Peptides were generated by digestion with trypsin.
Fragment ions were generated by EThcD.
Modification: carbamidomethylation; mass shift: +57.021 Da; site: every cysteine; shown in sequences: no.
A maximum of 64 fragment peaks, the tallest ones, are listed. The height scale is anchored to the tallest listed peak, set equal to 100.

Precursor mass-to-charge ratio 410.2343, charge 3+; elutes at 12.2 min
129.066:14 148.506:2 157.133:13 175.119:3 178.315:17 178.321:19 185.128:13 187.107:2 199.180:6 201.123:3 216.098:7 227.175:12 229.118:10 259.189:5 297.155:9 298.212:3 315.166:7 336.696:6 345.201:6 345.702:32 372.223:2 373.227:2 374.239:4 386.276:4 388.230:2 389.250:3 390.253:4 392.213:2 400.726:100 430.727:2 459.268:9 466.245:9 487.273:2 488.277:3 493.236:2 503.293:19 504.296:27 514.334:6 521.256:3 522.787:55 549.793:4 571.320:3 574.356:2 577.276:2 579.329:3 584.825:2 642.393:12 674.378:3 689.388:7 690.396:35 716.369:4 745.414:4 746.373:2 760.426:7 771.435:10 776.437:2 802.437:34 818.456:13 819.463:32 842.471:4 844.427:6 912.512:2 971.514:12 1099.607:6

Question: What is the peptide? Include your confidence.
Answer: ALIAQQEAEKK, probability 99%

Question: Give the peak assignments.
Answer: [(522.787, "y9²⁺"), (185.128, "b2"), (157.133, "a2"), (971.514, "c9"), (642.393, "c6"), (771.435, "c7"), (459.268, "z4"), (466.245, "y8²⁺"), (1099.607, "c10"), (844.427, "z7"), (514.334, "c5"), (259.189, "z2"), (716.369, "z6"), (842.471, "c8"), (386.276, "c4"), (571.320, "z10²⁺"), (298.212, "b3"), (579.329, "y10²⁺"), (430.727, "y7²⁺"), (388.230, "z3")]

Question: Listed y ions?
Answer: y7, y8, y9 and y10.

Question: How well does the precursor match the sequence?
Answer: m/z (calc) = 410.2347; error = -1.0 ppm.

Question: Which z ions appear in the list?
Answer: z2, z3, z4, z6, z7 and z10.